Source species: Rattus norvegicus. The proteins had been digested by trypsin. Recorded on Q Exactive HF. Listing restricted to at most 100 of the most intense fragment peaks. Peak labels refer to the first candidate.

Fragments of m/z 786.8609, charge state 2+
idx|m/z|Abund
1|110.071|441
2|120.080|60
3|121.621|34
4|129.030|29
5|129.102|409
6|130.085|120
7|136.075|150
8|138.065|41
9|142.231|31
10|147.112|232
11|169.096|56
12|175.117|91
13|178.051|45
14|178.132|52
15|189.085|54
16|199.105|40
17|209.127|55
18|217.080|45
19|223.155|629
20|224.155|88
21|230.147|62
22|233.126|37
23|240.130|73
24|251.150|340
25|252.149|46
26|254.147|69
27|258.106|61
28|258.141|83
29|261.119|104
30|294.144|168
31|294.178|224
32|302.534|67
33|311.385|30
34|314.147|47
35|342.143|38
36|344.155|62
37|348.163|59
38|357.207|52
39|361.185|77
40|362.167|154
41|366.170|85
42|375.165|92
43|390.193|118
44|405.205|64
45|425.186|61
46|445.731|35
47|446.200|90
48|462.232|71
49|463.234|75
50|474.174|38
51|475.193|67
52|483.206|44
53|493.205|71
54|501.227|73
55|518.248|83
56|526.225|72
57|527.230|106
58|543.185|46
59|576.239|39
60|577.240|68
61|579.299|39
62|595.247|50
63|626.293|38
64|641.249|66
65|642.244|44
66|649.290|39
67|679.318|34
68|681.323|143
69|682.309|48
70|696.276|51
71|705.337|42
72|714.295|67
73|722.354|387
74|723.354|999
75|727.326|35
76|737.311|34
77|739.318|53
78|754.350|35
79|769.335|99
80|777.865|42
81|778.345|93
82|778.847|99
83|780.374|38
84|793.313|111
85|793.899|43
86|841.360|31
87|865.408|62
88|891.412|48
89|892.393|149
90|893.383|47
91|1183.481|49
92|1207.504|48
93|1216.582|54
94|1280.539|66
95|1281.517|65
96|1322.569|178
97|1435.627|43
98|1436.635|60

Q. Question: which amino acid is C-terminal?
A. Lysine [K].

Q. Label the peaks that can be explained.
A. 147.112: y1, 390.193: y3, 518.248: y4, 681.323: y5, 780.374: y6, 1322.569: y10, 1435.627: y11, 251.150: b2, 366.170: b3, 793.313: b6, 892.393: b7, 649.290: b10 2+, 129.102: y1-H2O, 130.085: y1-NH3, 258.141: y2-H2O, 501.227: y4-NH3, 891.412: y7-NH3, 348.163: b3-H2O, 1280.539: b10-NH3, 223.155: a2, 777.865: p-H2O 2+, 778.345: p-NH3 2+, 462.232: int. AQVY, 543.185: int. DC[Nethylmaleimide]AQ, 110.071: immonium H, 136.075: immonium Y, 224.155: a2 iso1, 778.847: p-NH3 2+ iso1, 1436.635: y11 iso1

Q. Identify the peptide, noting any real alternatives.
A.
- HIDC[Nethylmaleimide]AQVYQNEK (confidence 99%)

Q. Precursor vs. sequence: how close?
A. We calculate m/z 786.8592, so the error is +2.2 ppm.